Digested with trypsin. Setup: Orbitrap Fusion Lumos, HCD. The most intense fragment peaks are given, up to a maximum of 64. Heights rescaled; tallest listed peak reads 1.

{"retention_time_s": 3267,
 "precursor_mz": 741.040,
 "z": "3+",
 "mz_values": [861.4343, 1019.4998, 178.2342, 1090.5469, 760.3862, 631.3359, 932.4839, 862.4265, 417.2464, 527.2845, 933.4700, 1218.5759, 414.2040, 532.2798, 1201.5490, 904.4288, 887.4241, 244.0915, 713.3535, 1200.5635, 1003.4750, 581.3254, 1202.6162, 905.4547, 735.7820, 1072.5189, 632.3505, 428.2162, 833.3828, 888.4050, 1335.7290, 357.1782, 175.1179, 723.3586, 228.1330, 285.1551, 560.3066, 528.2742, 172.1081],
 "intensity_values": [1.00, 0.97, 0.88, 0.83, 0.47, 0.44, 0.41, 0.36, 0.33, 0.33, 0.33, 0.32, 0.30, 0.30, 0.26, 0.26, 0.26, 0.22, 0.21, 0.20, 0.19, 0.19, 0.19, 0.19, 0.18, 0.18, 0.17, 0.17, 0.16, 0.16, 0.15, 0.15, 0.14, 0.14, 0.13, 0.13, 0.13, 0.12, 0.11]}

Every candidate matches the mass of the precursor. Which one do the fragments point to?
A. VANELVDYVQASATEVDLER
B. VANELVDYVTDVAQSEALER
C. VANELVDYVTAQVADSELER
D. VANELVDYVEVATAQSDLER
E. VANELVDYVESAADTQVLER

The answer is A.

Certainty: 0.99
Fragment matches:
y1 175.1179
internal VQ 228.1330
internal NE 244.0915
b3 285.1551
internal NEL 357.1782
b4 414.2040
y3 417.2464
internal ANEL 428.2162
b5 527.2845
y4 532.2798
y5 631.3359
b7-H2O 723.3586
y6 760.3862
y7 861.4343
b8-NH3 887.4241
b8 904.4288
y8 932.4839
y9 1019.4998
y10-H2O 1072.5189
y10 1090.5469
y11-H2O 1200.5635
y11-NH3 1201.5490
b11 1202.6162
y11 1218.5759